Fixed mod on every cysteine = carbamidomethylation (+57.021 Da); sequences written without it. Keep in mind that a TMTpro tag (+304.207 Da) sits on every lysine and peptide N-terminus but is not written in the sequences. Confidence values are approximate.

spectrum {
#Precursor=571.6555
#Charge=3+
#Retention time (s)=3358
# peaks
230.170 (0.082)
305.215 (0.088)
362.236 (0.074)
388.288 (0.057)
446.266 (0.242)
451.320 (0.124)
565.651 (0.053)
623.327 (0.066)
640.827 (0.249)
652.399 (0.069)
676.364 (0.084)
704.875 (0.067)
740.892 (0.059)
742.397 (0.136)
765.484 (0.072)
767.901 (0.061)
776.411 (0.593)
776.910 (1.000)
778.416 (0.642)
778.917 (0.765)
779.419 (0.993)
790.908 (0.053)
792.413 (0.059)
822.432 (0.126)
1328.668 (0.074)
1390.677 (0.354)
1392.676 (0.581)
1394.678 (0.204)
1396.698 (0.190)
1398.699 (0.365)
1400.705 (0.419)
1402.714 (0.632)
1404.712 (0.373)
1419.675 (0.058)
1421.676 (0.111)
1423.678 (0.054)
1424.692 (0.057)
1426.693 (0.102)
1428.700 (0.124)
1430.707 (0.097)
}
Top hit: none found
Precursor neutral mass: 1711.945 Da

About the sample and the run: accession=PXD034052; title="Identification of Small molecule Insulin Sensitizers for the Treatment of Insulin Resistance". organism=Mus musculus. Sample conditions: multiplex: pooled TMTpro-16plex channels of mixed experimental conditions. The digestion used trypsin. Recorded with HCD fragmentation (instrument: Orbitrap Eclipse).